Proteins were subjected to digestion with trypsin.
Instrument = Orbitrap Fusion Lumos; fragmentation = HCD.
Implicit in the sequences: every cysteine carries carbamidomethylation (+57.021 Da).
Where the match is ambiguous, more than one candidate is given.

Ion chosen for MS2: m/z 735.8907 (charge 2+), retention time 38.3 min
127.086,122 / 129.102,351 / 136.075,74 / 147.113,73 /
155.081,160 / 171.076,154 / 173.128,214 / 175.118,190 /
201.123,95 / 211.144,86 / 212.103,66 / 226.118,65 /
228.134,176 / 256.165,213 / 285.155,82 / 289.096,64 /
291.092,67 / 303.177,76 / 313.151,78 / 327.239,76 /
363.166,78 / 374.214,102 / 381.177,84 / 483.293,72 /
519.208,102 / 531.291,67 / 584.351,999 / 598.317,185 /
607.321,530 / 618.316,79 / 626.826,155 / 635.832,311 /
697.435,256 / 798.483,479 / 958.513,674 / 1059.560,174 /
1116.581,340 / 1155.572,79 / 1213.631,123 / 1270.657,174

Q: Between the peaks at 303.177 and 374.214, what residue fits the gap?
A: The gap equals 71.037 and corresponds to alanine (A), which has a residue mass of 71.037.

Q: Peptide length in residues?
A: 14 residues in total.

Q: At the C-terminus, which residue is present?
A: Arginine, i.e. R.

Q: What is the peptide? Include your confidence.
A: SLGPGTCTLPLAQR (confident)

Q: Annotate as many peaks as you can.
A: 127.086 (internal-GP-CO), 155.081 (internal-GP), 173.128 (a2), 175.118 (y1), 201.123 (b2), 211.144 (internal-LP), 212.103 (internal-GPG), 303.177 (y2), 313.151 (internal-GPGT), 374.214 (y3), 584.351 (y5), 598.317 (y11-H2O++), 607.321 (y11++), 626.826 (y12-H2O++), 635.832 (y12++), 697.435 (y6), 798.483 (y7), 958.513 (y8), 1059.560 (y9), 1116.581 (y10), 1213.631 (y11), 1270.657 (y12)